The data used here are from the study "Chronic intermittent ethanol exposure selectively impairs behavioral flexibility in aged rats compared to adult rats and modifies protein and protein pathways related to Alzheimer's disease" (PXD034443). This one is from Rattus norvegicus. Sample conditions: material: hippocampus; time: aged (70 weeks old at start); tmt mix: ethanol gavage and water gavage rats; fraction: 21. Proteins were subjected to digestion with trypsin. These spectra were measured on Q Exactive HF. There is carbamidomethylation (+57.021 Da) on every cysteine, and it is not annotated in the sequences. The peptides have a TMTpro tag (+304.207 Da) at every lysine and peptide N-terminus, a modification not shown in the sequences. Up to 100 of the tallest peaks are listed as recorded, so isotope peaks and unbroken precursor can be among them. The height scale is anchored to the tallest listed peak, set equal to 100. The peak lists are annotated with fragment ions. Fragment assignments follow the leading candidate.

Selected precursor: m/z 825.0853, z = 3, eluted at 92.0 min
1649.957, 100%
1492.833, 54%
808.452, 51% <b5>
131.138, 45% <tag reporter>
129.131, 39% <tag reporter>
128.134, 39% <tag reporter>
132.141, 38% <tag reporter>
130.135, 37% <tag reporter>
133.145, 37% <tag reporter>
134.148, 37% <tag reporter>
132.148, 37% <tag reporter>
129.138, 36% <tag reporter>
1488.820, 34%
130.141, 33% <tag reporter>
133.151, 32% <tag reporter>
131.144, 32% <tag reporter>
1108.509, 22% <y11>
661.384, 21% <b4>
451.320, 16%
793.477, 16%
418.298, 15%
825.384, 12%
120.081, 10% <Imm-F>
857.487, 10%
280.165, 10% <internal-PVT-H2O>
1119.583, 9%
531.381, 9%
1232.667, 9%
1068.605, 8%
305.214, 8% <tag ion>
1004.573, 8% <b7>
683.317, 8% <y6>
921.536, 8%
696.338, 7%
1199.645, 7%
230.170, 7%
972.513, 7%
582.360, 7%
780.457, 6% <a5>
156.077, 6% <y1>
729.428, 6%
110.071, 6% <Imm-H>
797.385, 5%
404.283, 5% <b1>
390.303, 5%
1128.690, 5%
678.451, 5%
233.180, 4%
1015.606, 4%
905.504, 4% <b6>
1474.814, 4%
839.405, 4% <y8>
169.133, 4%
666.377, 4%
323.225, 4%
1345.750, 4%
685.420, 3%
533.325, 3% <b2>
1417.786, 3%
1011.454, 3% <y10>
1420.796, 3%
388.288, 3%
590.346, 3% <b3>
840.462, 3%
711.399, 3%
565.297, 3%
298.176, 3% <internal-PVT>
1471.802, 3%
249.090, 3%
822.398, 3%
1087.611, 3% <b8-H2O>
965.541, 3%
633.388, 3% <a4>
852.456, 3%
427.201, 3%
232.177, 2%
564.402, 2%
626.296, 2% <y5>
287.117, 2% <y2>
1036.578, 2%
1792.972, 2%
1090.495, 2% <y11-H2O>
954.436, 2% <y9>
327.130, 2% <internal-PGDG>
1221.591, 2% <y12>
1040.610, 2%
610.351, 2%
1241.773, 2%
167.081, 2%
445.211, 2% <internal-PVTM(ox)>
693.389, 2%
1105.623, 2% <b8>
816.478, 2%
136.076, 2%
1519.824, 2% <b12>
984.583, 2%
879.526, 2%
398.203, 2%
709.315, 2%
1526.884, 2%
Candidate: VEGAFPVTM(ox)LPGDGVGPELMH
Reliability: almost certain, 99%
Alternatives: none found
Mods: oxidation on M9
Molecular formula: C104[13C]7H174N24[15N]2O33S2
Theoretical neutral mass: 2472.2354 Da
Precursor mass error: -0.5 ppm
Matched intensity: 59%
Cleavages seen: 17 of 20
Source protein: Isocitrate dehydrogenase [NAD] subunit beta, mitochondrial (Idh3B, Q68FX0)
Residues: 45-65
Neutral mass: 2472.234 Da
Cleavage: one end was not made by the enzyme